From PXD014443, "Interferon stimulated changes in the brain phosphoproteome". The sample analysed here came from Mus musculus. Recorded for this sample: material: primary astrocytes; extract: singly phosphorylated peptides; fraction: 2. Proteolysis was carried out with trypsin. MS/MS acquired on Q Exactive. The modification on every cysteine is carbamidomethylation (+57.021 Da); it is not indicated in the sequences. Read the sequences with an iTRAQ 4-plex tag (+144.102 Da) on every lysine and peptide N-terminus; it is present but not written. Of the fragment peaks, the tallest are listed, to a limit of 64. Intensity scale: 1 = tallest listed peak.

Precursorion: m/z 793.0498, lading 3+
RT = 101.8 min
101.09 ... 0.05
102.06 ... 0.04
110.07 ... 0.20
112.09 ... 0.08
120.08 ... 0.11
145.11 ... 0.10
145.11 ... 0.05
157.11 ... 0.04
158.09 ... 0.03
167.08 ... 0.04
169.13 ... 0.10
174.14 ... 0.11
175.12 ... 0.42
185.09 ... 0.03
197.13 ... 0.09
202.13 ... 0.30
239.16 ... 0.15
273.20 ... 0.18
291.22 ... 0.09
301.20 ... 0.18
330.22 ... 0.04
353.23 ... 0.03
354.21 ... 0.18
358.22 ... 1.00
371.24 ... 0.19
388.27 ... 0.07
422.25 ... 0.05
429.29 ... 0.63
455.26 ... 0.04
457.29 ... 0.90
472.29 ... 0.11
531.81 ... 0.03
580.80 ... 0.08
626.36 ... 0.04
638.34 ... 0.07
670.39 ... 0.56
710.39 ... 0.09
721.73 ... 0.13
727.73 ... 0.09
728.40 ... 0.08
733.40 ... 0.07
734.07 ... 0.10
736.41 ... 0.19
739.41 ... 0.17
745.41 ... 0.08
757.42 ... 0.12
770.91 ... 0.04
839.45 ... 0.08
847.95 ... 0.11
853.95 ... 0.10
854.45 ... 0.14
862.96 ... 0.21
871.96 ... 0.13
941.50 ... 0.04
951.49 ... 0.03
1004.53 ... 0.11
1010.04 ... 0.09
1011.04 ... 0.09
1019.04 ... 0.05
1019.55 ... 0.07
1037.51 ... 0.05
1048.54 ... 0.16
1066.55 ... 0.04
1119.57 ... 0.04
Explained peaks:
112.09  immonium R-NH3
145.11  intact tag
157.11  y1-H2O
158.09  y1-NH3
167.08  internal PS-H2O
169.13  internal VP-CO
174.14  a1
175.12  y1
185.09  internal PS
197.13  internal VP
202.13  b1
273.20  a2
301.20  b2
330.22  a3
353.23  y3-H2O
354.21  y3-NH3
358.22  b3
371.24  y3
422.25  internal RAPP
429.29  a4
455.26  y4-NH3
457.29  b4
472.29  y4
531.81  b10-H3PO4++
580.80  b10++
638.34  y12-H3PO4++
670.39  y6
710.39  b7-H3PO4
736.41  y14-H3PO4++
739.41  y7-H3PO4
951.49  y9-H3PO4
1048.54  y10-H3PO4
1119.57  y11-H3PO4
Suggested sequence: GVGVPSS(ph)PVRAPPDS(ph)PTTPVR
Reliability: 75%
Lower-ranked matches: GVGVPS(ph)SPVRAPPDS(ph)PTTPVR (confidence 20%)
Species: Mus musculus